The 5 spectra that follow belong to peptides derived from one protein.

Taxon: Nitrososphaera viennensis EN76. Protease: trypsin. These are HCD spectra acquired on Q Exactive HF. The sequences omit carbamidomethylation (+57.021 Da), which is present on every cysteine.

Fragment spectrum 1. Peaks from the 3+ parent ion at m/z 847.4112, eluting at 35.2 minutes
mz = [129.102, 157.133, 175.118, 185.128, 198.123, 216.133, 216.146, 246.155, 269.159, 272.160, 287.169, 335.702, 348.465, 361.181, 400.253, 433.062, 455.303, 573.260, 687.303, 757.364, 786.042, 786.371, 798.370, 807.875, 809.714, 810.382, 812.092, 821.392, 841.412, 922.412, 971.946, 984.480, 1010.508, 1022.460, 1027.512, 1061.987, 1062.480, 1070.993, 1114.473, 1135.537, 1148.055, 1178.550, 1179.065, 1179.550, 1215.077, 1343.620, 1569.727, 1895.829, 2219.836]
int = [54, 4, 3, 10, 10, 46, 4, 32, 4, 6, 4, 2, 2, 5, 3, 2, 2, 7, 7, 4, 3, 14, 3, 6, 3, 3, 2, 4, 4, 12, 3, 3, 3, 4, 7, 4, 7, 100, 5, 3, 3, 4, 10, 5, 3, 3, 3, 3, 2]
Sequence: IASKPTVGGDRDNSDQIVNPDDAR - near certain
Annotation: 175.118 -> y1+; 246.155 -> y2+; 361.181 -> y3+; 573.260 -> y5+; 687.303 -> y6+; 786.371 -> y7+; 1027.512 -> y9+; 1343.620 -> y12+; 807.875 -> y14++; 922.412 -> y17++; 971.946 -> y18++; 1022.460 -> y19++; 1070.993 -> y20++; 1178.550 -> y22++; 786.042 -> y22+++; 809.714 -> y23+++; 185.128 -> b2+; 272.160 -> b3+; 400.253 -> b4+; 757.364 -> b15++; 821.392 -> b16++; 984.480 -> b19++; 1148.055 -> b22++; 1061.987 -> y20-H2O++; 1062.480 -> y20-NH3++; 157.133 -> a2+; 841.412 -> prec-H2O+++; 198.123 -> internal SK-H2O; 216.133 -> internal SK; 269.159 -> internal ASK-H2O; 287.169 -> internal ASK

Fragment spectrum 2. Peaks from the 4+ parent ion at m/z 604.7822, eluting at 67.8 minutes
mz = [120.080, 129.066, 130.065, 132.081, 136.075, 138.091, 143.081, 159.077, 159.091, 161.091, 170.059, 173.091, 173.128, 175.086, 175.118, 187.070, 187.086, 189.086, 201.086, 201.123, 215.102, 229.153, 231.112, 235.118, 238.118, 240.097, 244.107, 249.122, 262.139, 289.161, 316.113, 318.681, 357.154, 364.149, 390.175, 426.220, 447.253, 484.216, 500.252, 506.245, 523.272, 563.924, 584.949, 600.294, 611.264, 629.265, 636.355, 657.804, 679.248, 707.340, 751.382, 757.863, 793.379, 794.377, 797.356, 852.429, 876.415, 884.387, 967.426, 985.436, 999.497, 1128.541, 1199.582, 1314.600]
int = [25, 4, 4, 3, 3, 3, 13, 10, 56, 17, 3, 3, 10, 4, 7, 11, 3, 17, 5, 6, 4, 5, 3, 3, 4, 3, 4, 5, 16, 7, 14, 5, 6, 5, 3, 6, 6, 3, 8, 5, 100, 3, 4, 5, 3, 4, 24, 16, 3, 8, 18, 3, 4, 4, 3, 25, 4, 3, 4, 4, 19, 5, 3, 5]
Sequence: STWGTGGPGTTVDAEFTDIPHNR - near certain
Annotation: 175.118 -> y1+; 289.161 -> y2+; 426.220 -> y3+; 523.272 -> y4+; 262.139 -> y4++; 636.355 -> y5+; 318.681 -> y5++; 751.382 -> y6+; 852.429 -> y7+; 999.497 -> y8+; 500.252 -> y8++; 1128.541 -> y9+; 1199.582 -> y10+; 600.294 -> y10++; 1314.600 -> y11+; 657.804 -> y11++; 707.340 -> y12++; 757.863 -> y13++; 189.086 -> b2+; 506.245 -> y4-NH3+; 876.415 -> y16-H2O++; 357.154 -> b3-H2O+; 629.265 -> b7-H2O+; 884.387 -> b10-H2O+; 985.436 -> b11-H2O+; 161.091 -> a2+; 159.077 -> internal GT; 173.091 -> internal AE-CO; 173.128 -> internal TV-CO; 187.070 -> internal DA; 201.086 -> internal AE; 201.123 -> internal TV; 215.102 -> internal VD; 231.112 -> internal FT-H2O; 235.118 -> internal PH; 244.107 -> internal WG; 249.122 -> internal FT; 316.113 -> internal DAE; 364.149 -> internal FTD; 120.080 -> immonium F; 159.091 -> immonium W

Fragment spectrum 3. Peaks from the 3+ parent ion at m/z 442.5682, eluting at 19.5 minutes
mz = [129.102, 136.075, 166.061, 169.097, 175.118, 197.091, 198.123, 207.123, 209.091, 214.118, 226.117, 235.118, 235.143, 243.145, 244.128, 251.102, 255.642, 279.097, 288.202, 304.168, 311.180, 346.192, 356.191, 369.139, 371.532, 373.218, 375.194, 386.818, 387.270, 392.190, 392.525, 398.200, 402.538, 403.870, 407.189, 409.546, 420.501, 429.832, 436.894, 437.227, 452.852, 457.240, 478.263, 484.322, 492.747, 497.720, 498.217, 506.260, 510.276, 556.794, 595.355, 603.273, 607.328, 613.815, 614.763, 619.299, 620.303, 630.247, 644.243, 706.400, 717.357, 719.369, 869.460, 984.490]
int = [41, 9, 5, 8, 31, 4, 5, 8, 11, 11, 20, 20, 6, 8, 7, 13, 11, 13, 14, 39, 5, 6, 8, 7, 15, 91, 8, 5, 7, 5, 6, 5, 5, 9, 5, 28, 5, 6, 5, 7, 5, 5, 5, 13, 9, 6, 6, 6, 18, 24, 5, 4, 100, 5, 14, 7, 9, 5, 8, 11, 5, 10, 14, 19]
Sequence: VNKDYVPHPTR - near certain
Annotation: 175.118 -> y1+; 373.218 -> y3+; 510.276 -> y4+; 255.642 -> y4++; 607.328 -> y5+; 304.168 -> y5++; 706.400 -> y6+; 869.460 -> y7+; 984.490 -> y8+; 492.747 -> y8++; 556.794 -> y9++; 371.532 -> y9+++; 613.815 -> y10++; 409.546 -> y10+++; 214.118 -> b2+; 457.240 -> b4+; 620.303 -> b5+; 719.369 -> b6+; 356.191 -> y3-NH3+; 197.091 -> b2-NH3+; 603.273 -> b5-NH3+; 436.894 -> prec-NH3+++; 207.123 -> internal PH-CO; 235.118 -> internal PH; 243.145 -> internal NK; 244.128 -> internal KD; 251.102 -> internal DY-CO; 279.097 -> internal DY; 407.189 -> internal KDY; 506.260 -> internal KDYV; 136.075 -> immonium Y; 437.227 -> prec-NH3+++ isotope

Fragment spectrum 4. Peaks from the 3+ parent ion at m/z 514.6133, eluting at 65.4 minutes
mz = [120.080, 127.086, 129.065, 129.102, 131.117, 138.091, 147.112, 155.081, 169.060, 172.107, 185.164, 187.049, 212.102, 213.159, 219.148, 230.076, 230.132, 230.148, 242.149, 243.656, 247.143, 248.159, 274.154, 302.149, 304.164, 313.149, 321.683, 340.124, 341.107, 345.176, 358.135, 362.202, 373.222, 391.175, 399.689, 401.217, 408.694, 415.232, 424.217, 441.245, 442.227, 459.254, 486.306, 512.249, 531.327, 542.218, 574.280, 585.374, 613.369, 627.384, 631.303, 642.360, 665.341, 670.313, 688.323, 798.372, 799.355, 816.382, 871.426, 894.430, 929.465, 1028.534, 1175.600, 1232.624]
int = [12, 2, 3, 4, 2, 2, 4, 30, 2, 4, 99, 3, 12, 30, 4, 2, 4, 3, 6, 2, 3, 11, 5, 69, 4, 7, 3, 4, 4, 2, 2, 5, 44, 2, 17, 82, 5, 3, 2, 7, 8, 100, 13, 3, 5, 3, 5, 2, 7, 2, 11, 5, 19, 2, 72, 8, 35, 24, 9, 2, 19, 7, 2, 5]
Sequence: LVPGFVIQGGDPNTK - near certain
Annotation: 147.112 -> y1+; 248.159 -> y2+; 362.202 -> y3+; 459.254 -> y4+; 230.132 -> y4++; 574.280 -> y5+; 631.303 -> y6+; 688.323 -> y7+; 816.382 -> y8+; 408.694 -> y8++; 929.465 -> y9+; 1028.534 -> y10+; 1175.600 -> y11+; 1232.624 -> y12+; 665.341 -> y13++; 213.159 -> b2+; 613.369 -> b6+; 129.102 -> y1-H2O+; 230.148 -> y2-H2O+; 345.176 -> y3-NH3+; 441.245 -> y4-H2O+; 442.227 -> y4-NH3+; 670.313 -> y7-H2O+; 798.372 -> y8-H2O+; 799.355 -> y8-NH3+; 399.689 -> y8-H2O++; 185.164 -> a2+; 585.374 -> a6+; 127.086 -> internal PG-CO; 155.081 -> internal PG; 212.102 -> internal PN; 219.148 -> internal FV-CO; 230.076 -> internal GGD; 242.149 -> internal IQ; 247.143 -> internal FV; 302.149 -> internal PGF; 304.164 -> internal GFV; 313.149 -> internal PNT; 358.135 -> internal QGGD; 401.217 -> internal VPGF; 642.360 -> internal PGFVIQ; 120.080 -> immonium F

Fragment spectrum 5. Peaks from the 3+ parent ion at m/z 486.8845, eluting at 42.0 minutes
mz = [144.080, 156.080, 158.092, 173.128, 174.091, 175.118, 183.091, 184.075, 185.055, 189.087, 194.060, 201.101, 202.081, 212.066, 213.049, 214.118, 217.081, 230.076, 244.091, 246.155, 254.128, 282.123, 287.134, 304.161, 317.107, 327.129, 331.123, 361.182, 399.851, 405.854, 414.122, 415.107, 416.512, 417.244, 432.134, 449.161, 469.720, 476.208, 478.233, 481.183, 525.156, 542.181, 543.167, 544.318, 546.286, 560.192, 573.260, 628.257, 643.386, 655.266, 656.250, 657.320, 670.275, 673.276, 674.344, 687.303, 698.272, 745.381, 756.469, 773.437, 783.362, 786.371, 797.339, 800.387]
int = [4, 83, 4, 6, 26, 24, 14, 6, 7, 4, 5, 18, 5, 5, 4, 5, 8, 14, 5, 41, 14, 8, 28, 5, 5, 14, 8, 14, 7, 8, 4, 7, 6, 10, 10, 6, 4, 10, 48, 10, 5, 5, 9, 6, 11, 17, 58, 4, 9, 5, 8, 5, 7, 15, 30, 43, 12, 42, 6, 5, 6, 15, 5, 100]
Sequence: DNSDQIVNPDDAR - near certain
Annotation: 175.118 -> y1+; 246.155 -> y2+; 361.182 -> y3+; 476.208 -> y4+; 573.260 -> y5+; 287.134 -> y5++; 687.303 -> y6+; 786.371 -> y7+; 230.076 -> b2+; 317.107 -> b3+; 432.134 -> b4+; 560.192 -> b5+; 673.276 -> b6+; 158.092 -> y1-NH3+; 670.275 -> y6-NH3+; 212.066 -> b2-H2O+; 213.049 -> b2-NH3+; 414.122 -> b4-H2O+; 415.107 -> b4-NH3+; 542.181 -> b5-H2O+; 543.167 -> b5-NH3+; 655.266 -> b6-H2O+; 656.250 -> b6-NH3+; 202.081 -> a2+; 327.129 -> internal NPD; 331.123 -> internal SDQ

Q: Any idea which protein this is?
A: dolichyl-phosphooligosaccharide-protein glycotransferase (NVIE_025270, A0A060HUN4).

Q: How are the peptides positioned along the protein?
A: VNKDYVPHPTR (721-731), LVPGFVIQGGDPNTK (793-807), STWGTGGPGTTVDAEFTDIPHNR (814-836), IASKPTVGGDRDNSDQIVNPDDAR (889-912), DNSDQIVNPDDAR (900-912).

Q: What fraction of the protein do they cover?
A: 73 of 921 residues, which is 8%.